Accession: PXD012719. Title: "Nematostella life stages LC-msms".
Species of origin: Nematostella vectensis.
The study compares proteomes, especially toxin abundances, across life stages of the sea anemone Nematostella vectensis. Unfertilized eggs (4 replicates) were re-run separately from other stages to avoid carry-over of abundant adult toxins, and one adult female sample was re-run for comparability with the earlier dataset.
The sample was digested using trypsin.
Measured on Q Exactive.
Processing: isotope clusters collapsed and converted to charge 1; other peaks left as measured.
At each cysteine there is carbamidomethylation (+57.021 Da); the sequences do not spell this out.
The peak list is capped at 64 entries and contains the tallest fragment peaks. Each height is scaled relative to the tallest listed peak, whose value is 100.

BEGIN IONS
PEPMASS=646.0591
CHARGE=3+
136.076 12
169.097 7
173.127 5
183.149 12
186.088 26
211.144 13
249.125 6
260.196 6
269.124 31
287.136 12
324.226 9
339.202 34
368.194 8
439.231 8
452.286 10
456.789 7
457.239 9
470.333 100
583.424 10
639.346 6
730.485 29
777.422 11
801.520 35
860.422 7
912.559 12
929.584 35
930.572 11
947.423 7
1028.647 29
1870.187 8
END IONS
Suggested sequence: ANTVAPLQIVQAFLPLLK [very high]
Modified residues: none
Molecular formula: C92H154N22O23
Theoretical neutral mass: 1935.1557 Da
Error: -0.1 ppm
Intensity explained: 88%
Backbone bonds with an ion: 10 of 17
Measured neutral mass: 1935.155 Da
Marked peaks: int AP 169.10; int PL-CO 183.15; b2 186.09; int PL 211.14; y2 260.20; b3-H2O 269.12; b3 287.14; int LPL 324.23; int PLQ 339.20; b4-H2O 368.19; b5-H2O 439.23; int PLQI 452.29; y8-NH3++ 456.79; b5 457.24; y4 470.33; y5 583.42; y6 730.49; b8-H2O 777.42; y7 801.52; y8-NH3 912.56; y8 929.58; y9 1028.65